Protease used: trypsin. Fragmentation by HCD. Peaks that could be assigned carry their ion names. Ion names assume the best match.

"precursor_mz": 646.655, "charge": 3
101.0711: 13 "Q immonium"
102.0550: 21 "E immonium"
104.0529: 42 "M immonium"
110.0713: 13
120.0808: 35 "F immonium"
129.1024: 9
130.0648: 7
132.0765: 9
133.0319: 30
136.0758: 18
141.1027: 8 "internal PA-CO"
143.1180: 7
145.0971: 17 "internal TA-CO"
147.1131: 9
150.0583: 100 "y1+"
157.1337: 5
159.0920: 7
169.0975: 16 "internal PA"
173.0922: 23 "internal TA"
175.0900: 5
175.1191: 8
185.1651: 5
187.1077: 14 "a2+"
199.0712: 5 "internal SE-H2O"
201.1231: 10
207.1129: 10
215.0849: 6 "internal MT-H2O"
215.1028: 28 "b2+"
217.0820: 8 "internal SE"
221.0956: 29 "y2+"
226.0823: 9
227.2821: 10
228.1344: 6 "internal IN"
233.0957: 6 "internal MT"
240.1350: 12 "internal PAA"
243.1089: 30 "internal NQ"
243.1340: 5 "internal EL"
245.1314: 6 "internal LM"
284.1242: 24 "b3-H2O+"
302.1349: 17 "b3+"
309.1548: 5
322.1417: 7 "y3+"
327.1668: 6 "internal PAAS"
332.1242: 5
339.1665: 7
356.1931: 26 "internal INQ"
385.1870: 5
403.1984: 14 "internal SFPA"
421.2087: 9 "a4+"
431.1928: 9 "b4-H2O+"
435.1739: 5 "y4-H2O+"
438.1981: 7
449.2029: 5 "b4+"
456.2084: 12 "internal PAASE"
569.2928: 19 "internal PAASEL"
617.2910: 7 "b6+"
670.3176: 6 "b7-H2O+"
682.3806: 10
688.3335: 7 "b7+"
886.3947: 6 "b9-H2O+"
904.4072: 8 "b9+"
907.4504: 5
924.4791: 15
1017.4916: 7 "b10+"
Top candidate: VDSFPAASELINQLMTAM, probability 90%
Chemical formula: C84H136N20O28S2
Observed mass: 1936.943 Da
Termini: one end was not made by the enzyme
Order taken from the database: V1-D2, P5-A6, S8-E9, I11-M15